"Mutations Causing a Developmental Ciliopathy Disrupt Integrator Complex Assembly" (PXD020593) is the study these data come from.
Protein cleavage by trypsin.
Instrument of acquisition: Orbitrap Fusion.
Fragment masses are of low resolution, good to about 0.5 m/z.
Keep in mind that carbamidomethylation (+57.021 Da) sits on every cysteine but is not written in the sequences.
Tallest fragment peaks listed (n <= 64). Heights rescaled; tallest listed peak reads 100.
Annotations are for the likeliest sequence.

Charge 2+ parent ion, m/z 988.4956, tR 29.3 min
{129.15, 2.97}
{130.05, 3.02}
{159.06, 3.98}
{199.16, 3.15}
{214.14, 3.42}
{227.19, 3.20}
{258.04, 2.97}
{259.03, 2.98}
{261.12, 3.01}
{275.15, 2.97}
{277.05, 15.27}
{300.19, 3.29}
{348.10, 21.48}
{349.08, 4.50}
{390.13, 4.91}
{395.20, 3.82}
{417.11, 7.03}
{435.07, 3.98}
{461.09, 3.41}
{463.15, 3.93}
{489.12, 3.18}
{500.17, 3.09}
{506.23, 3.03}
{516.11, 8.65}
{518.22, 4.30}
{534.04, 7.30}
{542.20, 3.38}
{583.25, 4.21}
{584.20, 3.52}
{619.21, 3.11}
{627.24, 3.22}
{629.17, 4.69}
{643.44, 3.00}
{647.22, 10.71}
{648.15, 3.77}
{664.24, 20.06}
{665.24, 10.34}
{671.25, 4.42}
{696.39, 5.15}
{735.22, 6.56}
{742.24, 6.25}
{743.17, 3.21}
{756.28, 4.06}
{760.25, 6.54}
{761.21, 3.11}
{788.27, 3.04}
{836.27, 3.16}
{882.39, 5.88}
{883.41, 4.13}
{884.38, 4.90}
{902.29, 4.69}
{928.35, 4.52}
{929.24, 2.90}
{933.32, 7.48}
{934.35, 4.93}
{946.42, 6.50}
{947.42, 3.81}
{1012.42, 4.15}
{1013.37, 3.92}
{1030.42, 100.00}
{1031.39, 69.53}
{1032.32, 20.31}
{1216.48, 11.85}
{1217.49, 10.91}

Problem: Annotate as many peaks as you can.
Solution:
130.05  y1-NH3
159.06  W immonium
258.04  y2-NH3
259.03  b2-H2O
275.15  y2
277.05  b2
348.10  b3
417.11  b4-H2O
435.07  b4
506.23  a5
516.11  b5-H2O
534.04  b5
619.21  a6
629.17  b6-H2O
647.22  b6
648.15  b6 13C
664.24  y5
735.22  y6
742.24  b7-H2O
743.17  b7-H2O 13C
760.25  b7
761.21  b7 13C
836.27  y7
928.35  b8-H2O
929.24  b8-H2O 13C
933.32  y8
934.35  y8 13C
946.42  b8
947.42  b8 13C
1012.42  y9-H2O
1030.42  y9
1031.39  y9 13C
1216.48  y10
1217.49  y10 13C

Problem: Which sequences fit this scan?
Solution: {"M[Oxidation]EASVLLWPPTAPYEQK": "firm, 99%"}

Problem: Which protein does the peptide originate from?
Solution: Integrator complex subunit 14 (IntS14, Q9VPY0, Drosophila melanogaster), residues 243 to 259.

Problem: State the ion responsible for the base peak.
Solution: Identity of m/z 1030.42: y9 - the last 9 residues (PPTAPYEQK), charge 1+.

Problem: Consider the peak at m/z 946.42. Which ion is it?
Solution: m/z 946.42 is due to b8, that is, the first 8 residues (MEASVLLW), charge 1+.

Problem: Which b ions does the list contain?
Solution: b2, b3, b4, b5, b6, b7 and b8.